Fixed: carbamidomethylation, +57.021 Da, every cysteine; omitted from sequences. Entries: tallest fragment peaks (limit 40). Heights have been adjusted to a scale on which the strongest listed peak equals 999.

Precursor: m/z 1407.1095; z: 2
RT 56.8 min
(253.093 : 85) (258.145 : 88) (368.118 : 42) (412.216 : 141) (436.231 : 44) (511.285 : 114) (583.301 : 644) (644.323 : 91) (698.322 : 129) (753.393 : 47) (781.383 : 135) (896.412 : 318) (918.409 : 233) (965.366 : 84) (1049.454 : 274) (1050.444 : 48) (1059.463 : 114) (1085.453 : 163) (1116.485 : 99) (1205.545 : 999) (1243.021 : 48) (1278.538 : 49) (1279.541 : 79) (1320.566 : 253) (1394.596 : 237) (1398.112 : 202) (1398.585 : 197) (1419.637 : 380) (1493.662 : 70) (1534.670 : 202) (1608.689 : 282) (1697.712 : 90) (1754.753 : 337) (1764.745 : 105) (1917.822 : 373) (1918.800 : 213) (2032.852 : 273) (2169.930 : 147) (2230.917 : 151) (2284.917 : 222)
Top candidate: TGVATVDHDYGYDVDGVMGYDFGGFR 99%
Modifications: none | Chemical formula: C125H173N31O42S | Calculated monoisotopic mass: 2812.2075 Da | Precursor error: -1.1 ppm | Intensity explained: 96% | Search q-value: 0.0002 | Order taken from the database: T1-V3, T5-V6, G16-V17, G19-Y20, G23-R26
Ion assignments: 253.093 [internal-DH] | 258.145 [b3] | 368.118 [internal-DHD] | 412.216 [b5-H2O] | 436.231 [y4] | 511.285 [b6-H2O] | 583.301 [y5] | 644.323 [b7] | 698.322 [y6] | 753.393 [a8] | 781.383 [b8] | 896.412 [b9] | 918.409 [y8] | 1049.454 [y9] | 1059.463 [b10] | 1085.453 [y19^2+] | 1116.485 [b11] | 1205.545 [y11] | 1243.021 [y22^2+] | 1278.538 [y23^2+] | 1279.541 [b12] | 1320.566 [y12] | 1394.596 [b13] | 1398.112 [p-H2O^2+] | 1398.585 [p-NH3^2+] | 1419.637 [y13] | 1493.662 [b14] | 1534.670 [y14] | 1608.689 [b15] | 1697.712 [y15] | 1754.753 [y16] | 1764.745 [b17] | 1917.822 [y17] | 2032.852 [y18] | 2169.930 [y19] | 2230.917 [b21] | 2284.917 [y20]

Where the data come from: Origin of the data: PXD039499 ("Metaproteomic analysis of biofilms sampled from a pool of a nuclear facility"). Sample conditions: organism: biofilm bacterial community (Sphingomonas, Caulobacter, Acidovorax); material: biofilm scraped from pool wall; setting: storage pool for radioactive materials in a nuclear facility. For digestion, trypsin was used. Mass spectrometer used: Q Exactive HF.